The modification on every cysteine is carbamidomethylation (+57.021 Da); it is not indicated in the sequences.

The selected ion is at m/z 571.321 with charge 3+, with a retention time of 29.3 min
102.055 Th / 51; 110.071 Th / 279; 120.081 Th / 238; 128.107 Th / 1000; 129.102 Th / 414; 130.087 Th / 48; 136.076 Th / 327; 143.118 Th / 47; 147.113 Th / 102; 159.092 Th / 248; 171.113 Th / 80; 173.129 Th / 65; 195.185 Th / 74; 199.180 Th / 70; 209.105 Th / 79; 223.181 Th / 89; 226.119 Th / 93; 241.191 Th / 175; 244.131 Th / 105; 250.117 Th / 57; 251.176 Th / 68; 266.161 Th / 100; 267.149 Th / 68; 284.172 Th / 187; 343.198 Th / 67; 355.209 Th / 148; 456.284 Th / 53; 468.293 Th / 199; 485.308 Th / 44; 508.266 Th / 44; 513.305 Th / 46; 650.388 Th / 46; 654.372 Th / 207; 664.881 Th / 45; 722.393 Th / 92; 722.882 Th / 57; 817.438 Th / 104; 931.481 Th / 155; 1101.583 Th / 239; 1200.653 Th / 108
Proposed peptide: [Acetyl]-ILDKVGINYWLAHK (prob. 0.90)
Modifications: acetylation on the N-terminus
Elemental formula: C82H126N20O20
Bond coverage: 11 of 13
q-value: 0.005
Protein: Alpha-lactalbumin (LALBA, P00711)
Location: 114-127
Protein's organism: Bos taurus
Residues the ladder does not order: I1-L2, G6-I7
Fragment annotation:
128.11  a1
129.10  y1-H2O
136.08  Imm-Y
110.07  Imm-H
159.09  Imm-W
1101.58  y9
654.37  y5
468.29  y4
284.17  y2
241.19  a2
931.48  y7
355.21  y3
1200.65  y10
244.13  int DK
817.44  y6
147.11  y1
266.16  y2-H2O
722.39  y12^2+
171.11  int GI
209.11  int AH
251.18  b2-H2O
267.15  y2-NH3
343.20  int DKV
456.28  int LDKV
130.09  y1-NH3
143.12  int GI-CO
650.39  b6-H2O
664.88  y11^2+
508.27  int WLAH

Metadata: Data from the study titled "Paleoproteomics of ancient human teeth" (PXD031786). Origin (species): Homo sapiens. Sample conditions: material: ancient tooth. Proteolysis was carried out with trypsin. Acquisition was done on Orbitrap Exploris 480.